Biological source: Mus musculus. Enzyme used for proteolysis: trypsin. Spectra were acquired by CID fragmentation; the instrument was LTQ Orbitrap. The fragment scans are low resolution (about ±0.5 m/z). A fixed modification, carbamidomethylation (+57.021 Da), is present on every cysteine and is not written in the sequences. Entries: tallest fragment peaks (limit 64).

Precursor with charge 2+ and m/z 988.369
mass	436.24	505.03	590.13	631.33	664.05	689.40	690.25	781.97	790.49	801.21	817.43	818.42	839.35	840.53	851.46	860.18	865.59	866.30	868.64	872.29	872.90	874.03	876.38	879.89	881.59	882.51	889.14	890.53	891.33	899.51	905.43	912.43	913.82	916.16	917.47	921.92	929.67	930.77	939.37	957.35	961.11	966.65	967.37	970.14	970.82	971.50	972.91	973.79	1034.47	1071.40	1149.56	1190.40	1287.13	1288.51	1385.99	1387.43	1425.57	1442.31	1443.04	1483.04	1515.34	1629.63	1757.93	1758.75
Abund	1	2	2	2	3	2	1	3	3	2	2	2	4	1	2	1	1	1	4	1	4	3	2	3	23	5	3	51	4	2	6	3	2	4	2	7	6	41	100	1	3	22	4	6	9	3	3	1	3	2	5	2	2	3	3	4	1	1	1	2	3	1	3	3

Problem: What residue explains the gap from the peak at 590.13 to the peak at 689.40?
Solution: The peaks are 99.27 apart, matching valine (V) with residue mass 99.07.

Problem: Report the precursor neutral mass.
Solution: The m/z less the proton mass (1.00728), all multiplied by 2, is 1974.723 Da.

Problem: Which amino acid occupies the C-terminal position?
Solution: It is lysine (K).

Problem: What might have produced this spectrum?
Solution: GQLHGS(ph)S(ph)DESEVENEAK (high)

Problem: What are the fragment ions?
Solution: 590.13 [y5], 689.40 [y6], 790.49 [y14-98^2], 801.21 [y7-17], 818.42 [y7], 839.35 [y14^2], 905.43 [y8], 939.37 [precursor-98^2], 1034.47 [y9], 1149.56 [y10], 1287.13 [b11], 1288.51 [b12-98], 1515.34 [b13]

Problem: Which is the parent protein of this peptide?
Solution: U3 small nucleolar RNA-associated protein 18 homolog (Utp18, Q5SSI6), residues 109 to 125.

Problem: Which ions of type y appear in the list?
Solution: y5, y6, y7, y8, y9, y10 and y14.

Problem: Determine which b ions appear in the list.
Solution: b11 and b13.

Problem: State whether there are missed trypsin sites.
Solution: No.